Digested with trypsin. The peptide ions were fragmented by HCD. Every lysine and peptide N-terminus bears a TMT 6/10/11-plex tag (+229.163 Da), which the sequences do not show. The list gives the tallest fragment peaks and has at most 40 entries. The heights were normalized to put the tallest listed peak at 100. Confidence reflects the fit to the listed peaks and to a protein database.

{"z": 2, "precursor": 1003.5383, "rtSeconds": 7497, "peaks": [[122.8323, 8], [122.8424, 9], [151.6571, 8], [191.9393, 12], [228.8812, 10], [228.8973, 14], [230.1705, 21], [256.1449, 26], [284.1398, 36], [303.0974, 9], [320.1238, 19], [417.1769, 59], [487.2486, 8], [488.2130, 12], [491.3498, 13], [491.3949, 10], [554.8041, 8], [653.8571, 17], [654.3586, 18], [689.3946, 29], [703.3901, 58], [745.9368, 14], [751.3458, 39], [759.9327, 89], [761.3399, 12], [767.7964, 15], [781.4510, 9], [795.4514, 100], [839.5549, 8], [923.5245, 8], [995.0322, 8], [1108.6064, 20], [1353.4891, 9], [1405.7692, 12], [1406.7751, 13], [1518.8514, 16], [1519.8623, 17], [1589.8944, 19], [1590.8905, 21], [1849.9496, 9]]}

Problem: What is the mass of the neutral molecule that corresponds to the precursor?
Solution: 2005.062 Da, the result of (m/z minus 1.00728) times 2.

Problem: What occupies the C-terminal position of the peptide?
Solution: Aspartate, i.e. D.

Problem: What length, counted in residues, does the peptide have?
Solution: Peptide length = 13 residues.

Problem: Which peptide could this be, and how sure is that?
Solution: NEYDKPTVLAPWD (very strong, 99%)

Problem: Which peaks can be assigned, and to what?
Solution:
m/z 795.4514: b10^2
m/z 759.9327: b9^2
m/z 417.1769: y3
m/z 703.3901: b8^2
m/z 751.3458: b4
m/z 284.1398: internal-PW
m/z 256.1449: internal-PW-CO
m/z 1590.8905: b10+i
m/z 230.1705: tag ion
m/z 1108.6064: b5
m/z 320.1238: y2
m/z 1589.8944: b10
m/z 654.3586: b7^2+i
m/z 653.8571: b7^2
m/z 1519.8623: b9+i
m/z 1518.8514: b9
m/z 1406.7751: b8+i
m/z 488.2130: y4
m/z 1405.7692: b8